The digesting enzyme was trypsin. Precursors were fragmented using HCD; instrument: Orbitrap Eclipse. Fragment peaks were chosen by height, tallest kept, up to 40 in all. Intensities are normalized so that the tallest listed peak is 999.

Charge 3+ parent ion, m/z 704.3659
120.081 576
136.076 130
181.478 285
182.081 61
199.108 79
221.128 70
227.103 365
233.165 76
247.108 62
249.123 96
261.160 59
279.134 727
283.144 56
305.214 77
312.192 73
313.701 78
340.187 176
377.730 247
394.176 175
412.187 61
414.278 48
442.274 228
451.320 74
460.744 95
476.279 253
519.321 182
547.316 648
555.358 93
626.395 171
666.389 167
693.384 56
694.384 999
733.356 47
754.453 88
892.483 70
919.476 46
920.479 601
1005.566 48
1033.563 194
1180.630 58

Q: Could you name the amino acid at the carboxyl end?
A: That is tyrosine (Y).

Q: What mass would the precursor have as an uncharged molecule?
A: Mass (neutral) 2110.076 Da, computed as (m/z − 1.00728) × 3.

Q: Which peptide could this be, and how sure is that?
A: (tmtpro)-GNAFPEIFYTFLQPY - 0.99

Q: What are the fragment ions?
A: 694.384 = b4, 279.134 = y2, 547.316 = b3, 920.479 = b6, 120.081 = immonium F, 227.103 = PE internal, 476.279 = b2, 1033.563 = b7, 519.321 = a3, 340.187 = PEI internal, 394.176 = FYT-H2O internal, 666.389 = a4, 136.076 = immonium Y, 249.123 = TF internal, 199.108 = PE-CO internal, 305.214 = whole tag, 233.165 = IF-CO internal, 892.483 = a6, 221.128 = TF-CO internal, 412.187 = FYT internal, 182.081 = y1, 261.160 = IF internal, 1180.630 = b8, 1005.566 = a7

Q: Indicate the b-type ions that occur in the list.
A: b2, b3, b4, b6, b7 and b8.

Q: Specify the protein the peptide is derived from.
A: Phosphoinositide 3-kinase regulatory subunit 4 (PIK3R4, Q99570, Homo sapiens), residues 313 to 327 (other genes whose proteins hold it: 1).